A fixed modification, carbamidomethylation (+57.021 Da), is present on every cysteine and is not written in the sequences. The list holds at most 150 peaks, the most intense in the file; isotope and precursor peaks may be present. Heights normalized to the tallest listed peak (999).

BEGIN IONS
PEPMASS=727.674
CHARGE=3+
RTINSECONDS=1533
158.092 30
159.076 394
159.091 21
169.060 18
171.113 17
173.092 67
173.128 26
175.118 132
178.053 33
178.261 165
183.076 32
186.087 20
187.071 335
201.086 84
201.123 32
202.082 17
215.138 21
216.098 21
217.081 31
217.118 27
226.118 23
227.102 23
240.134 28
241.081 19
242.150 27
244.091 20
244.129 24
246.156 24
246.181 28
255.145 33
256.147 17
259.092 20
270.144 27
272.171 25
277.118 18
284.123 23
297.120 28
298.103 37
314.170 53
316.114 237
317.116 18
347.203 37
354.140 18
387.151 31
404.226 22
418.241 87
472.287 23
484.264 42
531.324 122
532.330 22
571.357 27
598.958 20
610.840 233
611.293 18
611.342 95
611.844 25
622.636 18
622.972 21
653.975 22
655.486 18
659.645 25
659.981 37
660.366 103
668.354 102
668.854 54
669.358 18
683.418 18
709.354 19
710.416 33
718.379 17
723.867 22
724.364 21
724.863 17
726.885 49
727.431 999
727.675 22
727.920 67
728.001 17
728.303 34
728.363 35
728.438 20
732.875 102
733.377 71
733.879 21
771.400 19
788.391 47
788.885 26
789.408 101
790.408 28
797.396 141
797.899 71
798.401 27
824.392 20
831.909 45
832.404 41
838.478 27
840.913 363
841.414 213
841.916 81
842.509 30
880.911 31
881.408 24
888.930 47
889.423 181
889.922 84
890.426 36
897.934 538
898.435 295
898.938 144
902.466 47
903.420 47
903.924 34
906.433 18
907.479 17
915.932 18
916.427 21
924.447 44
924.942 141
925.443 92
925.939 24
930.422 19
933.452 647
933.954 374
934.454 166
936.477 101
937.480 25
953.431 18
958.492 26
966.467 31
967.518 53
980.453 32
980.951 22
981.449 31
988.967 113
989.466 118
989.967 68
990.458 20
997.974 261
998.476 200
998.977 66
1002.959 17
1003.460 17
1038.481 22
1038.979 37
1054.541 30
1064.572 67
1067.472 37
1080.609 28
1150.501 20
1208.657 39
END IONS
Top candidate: DAEANSEEDRKFEELATAR
Assignment confidence: 99%
PTMs: none
Calculated monoisotopic mass: 2179.9982 Da
Matched intensity: 72%
Backbone bonds with an ion: 17 of 18
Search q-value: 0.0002
Residues whose order the peaks leave open: D1-A2
Peak assignments: y1 = 175.118 | y2 = 246.156 | y3 = 347.203 | y4 = 418.241 | y5 = 531.324 | y6 = 660.366 | y7 = 789.408 | y8 = 936.477 | y9 = 1064.572 | y10(2+) = 610.840 | y11(2+) = 668.354 | y12(2+) = 732.875 | y13(2+) = 797.396 | y14(2+) = 840.913 | y15(2+) = 897.934 | y16(2+) = 933.452 | y16(3+) = 622.636 | y17(2+) = 997.974 | b2 = 187.071 | b3 = 316.114 | b4 = 387.151 | y1-NH3 = 158.092 | y7-H2O = 771.400 | y12-H2O(2+) = 723.867 | y13-H2O(2+) = 788.391 | y14-H2O(2+) = 831.909 | y15-H2O(2+) = 888.930 | y15-NH3(2+) = 889.423 | y16-H2O(2+) = 924.447 | y16-NH3(2+) = 924.942 | y17-H2O(2+) = 988.967 | b2-H2O = 169.060 | b3-H2O = 298.103 | a2 = 159.076 | prec(3+) = 727.675 | internal AT = 173.092 | internal AE-H2O = 183.076 | internal AN = 186.087 | internal AE = 201.086 | internal NS = 202.082 | internal SE = 217.081 | internal ATA-H2O = 226.118 | internal EE-H2O = 241.081 | internal ATA = 244.129 | internal EE = 259.092 | internal FE = 277.118 | internal ELA = 314.170 | b3 M+1 = 317.116 | y5 M+1 = 532.330 | y10(2+) M+1 = 611.342 | y10(2+) M+2 = 611.844 | y16(3+) M+1 = 622.972 | y11(2+) M+1 = 668.854 | y11(2+) M+2 = 669.358 | y12-H2O(2+) M+1 = 724.364 | y12-H2O(2+) M+2 = 724.863 | y12(2+) M+1 = 733.377 | y12(2+) M+2 = 733.879 | y7 M+1 = 790.408 | y13(2+) M+1 = 797.899 | y13(2+) M+2 = 798.401 | y14-H2O(2+) M+1 = 832.404 | y14(2+) M+1 = 841.414 | y14(2+) M+2 = 841.916 | y15-NH3(2+) M+1 = 889.922 | y15-NH3(2+) M+2 = 890.426 | y15(2+) M+1 = 898.435 | y15(2+) M+2 = 898.938 | y16-NH3(2+) M+1 = 925.443 | y16-NH3(2+) M+2 = 925.939 | y16(2+) M+1 = 933.954 | y16(2+) M+2 = 934.454 | y8 M+1 = 937.480 | y17-H2O(2+) M+1 = 989.466 | y17-H2O(2+) M+2 = 989.967 | y17(2+) M+1 = 998.476 | y17(2+) M+2 = 998.977

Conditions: Protein digestion was performed with trypsin. Fragmentation by HCD; spectra measured on Orbitrap Fusion Lumos.